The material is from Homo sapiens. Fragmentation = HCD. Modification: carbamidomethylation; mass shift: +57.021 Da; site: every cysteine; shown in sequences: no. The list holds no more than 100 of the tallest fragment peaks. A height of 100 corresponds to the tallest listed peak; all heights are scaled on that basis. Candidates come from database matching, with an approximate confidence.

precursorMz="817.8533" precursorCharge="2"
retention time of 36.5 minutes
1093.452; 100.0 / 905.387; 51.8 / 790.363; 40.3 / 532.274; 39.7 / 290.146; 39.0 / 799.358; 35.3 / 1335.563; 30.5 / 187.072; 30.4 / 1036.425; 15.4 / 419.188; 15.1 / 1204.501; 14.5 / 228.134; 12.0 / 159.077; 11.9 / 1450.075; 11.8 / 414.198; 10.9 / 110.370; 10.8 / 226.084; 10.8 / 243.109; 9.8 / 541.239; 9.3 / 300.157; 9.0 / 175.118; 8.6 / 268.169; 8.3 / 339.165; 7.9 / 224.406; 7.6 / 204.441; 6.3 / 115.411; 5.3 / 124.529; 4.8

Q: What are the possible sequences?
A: DAINQGMDEELERD
Confidence in the match: 0.99
Other candidates: none

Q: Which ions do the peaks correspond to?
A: a2 159.077, b2 187.072, internal-IN 228.134, internal-NQ 243.109, y2 290.146, b3 300.157, b4 414.198, y3 419.188, y4 532.274, y6 790.363, y7 905.387, y8 1036.425, y9 1093.452, y11 1335.563

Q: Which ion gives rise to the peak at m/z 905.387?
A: m/z 905.387 is due to y7, that is, the last 7 residues (DEELERD), charge 1+.

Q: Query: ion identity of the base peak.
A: The peak at m/z 1093.452 is y9: the last 9 residues (GMDEELERD), charge 1+.

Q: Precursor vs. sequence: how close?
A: Theoretical m/z 817.8518; mass error +1.9 ppm.

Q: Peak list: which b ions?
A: b2, b3 and b4.